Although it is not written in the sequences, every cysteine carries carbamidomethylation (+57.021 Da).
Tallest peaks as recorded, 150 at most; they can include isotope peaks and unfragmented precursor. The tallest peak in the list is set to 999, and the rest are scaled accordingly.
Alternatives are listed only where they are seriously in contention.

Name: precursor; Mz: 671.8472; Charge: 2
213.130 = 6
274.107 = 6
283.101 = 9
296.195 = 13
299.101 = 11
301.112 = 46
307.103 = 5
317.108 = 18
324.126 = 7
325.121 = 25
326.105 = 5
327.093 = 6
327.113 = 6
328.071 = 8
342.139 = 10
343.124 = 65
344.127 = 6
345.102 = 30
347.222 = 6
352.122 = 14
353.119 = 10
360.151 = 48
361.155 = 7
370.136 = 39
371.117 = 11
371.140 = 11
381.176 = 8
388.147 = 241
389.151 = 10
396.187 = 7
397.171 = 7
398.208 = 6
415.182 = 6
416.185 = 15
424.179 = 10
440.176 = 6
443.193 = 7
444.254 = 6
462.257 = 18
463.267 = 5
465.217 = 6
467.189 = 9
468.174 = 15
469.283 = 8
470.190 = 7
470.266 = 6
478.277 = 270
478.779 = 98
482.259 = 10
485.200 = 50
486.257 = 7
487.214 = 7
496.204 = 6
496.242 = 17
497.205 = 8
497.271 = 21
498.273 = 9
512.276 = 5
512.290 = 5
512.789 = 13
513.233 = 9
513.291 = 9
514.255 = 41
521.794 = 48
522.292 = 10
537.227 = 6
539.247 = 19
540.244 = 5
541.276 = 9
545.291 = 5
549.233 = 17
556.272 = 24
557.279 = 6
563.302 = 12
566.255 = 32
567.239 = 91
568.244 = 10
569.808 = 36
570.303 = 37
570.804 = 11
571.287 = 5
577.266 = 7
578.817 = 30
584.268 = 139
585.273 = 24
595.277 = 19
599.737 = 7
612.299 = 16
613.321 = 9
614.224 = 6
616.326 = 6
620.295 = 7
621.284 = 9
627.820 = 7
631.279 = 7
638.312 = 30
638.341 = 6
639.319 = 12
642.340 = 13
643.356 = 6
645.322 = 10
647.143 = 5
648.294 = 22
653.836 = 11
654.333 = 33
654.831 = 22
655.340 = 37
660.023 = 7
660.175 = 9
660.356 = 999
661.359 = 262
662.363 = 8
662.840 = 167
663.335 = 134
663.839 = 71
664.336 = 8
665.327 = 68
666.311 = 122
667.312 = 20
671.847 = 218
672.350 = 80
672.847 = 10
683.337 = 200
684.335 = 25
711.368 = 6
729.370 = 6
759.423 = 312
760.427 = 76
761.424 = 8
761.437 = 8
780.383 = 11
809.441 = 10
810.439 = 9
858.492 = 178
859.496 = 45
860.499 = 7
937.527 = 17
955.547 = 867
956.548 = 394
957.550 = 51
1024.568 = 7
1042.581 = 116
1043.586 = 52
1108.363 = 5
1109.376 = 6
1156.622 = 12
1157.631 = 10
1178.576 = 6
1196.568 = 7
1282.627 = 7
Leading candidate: ADNSPVVPTDTVK
Probability: 99%
Calculated mass: 1341.6776 Da | Share of listed intensity explained: 85% | Source protein: Uricase (DAPK24_008370, A0AAV5QZQ1) | Protein's organism: Pichia kluyveri | Observed mass: 1341.680 Da | Order not shown by the fragments: A1-D2, D10-K13
Matched peaks: 283.101 b3-H2O, 296.195 int. PVV, 299.101 int. DNS-H2O, 301.112 b3, 317.108 int. DNS, 360.151 a4, 361.155 a4 isotope, 370.136 b4-H2O, 371.117 b4-NH3, 371.140 b4-H2O isotope, 388.147 b4, 389.151 b4 isotope, 415.182 int. PTDT, 462.257 y4, 467.189 b5-H2O, 468.174 b5-NH3, 478.277 y9++, 478.779 y9++ isotope, 485.200 b5, 512.789 y10-H2O++, 513.291 y10-H2O++ isotope, 521.794 y10++, 522.292 y10++ isotope, 545.291 y5-H2O, 556.272 a6, 557.279 a6 isotope, 563.302 y5, 566.255 b6-H2O, 567.239 b6-NH3, 568.244 b6-NH3 isotope, 569.808 y11-H2O++, 570.303 y11-NH3++, 570.804 y11-NH3++ isotope, 578.817 y11++, 584.268 b6, 585.273 b6 isotope, 627.820 y12-NH3++, 642.340 y6-H2O, 655.340 a7, 660.356 y6, 661.359 y6 isotope, 662.363 y6 2nd isotope, 662.840 prec-H2O++, 665.327 b7-H2O, 666.311 b7-NH3, 667.312 b7-NH3 isotope, 671.847 prec++, 672.350 prec++ isotope, 672.847 prec++ 2nd isotope, 683.337 b7, 684.335 b7 isotope, 759.423 y7, 760.427 y7 isotope, 761.424 y7 2nd isotope, 761.437 y7 2nd isotope, 780.383 b8, 858.492 y8, 859.496 y8 isotope, 860.499 y8 2nd isotope, 955.547 y9, 956.548 y9 isotope, 957.550 y9 2nd isotope, 1024.568 y10-H2O, 1042.581 y10, 1043.586 y10 isotope, 1156.622 y11, 1157.631 y11 isotope, 1178.576 b12-H2O

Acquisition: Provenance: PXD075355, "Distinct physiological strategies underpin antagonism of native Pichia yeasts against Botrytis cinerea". Organisms in this study: Pichia kudriavzevii and Pichia kluyveri. The protease used was trypsin. What were the spectra measured on? timsTOF Pro.